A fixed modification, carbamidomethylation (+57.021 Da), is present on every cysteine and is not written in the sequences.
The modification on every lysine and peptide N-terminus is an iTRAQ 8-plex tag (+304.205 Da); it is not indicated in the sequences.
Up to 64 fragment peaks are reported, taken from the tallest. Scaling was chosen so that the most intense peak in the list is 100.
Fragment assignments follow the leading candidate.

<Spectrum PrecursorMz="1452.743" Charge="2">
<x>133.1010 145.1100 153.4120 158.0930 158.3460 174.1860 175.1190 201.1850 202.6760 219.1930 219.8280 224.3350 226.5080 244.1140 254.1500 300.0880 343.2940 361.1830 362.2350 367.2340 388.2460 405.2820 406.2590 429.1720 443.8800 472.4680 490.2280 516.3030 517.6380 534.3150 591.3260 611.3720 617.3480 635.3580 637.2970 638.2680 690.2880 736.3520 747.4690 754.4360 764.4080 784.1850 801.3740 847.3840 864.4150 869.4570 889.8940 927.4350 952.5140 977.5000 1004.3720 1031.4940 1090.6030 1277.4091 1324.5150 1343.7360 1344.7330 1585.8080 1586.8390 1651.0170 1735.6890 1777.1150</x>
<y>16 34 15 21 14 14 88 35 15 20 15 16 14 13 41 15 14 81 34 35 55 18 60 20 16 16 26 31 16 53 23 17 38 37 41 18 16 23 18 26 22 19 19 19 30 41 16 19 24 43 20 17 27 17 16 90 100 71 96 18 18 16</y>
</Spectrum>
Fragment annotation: y1 +R at 175.1190, y3 +GE at 361.1830, y4 +E at 490.2280, y5 +F at 637.2970, y6 +V at 736.3520, y7 +Q at 864.4150, y8 +I at 977.5000, y9 +L at 1090.6030, y12 +PGV at 1343.7360, y14 +NQ at 1585.8080, b1 +T at 406.2590, b2 +Q at 534.3150, b3 +T at 635.3580, b5 +FS at 869.4570, y1-NH3 at 158.0930, y7-NH3 at 847.3840, b2-H2O at 516.3030, b3-H2O at 617.3480, b6-H2O at 952.5140, int PGV at 254.1500, int PGVL at 367.2340, int ADNQ at 429.1720, y12 13C at 1344.7330
Peptide candidates:
1. TQTFSTYADNQPGVLIQVFEGER: 99%
Mods: only the fixed ones | Formula: C122[13C]7H198N33[15N]O42 | Bond coverage: 14 of 22 | Protein match: Protein heat shock protein Hsp70 (HSP70A, B7FQ84)

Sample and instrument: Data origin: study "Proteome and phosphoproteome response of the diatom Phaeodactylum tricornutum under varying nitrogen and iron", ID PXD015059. Species of origin: Phaeodactylum tricornutum. Recorded for this sample: material: cells. The enzyme used for digestion was trypsin. Instrument: LTQ Orbitrap Velos.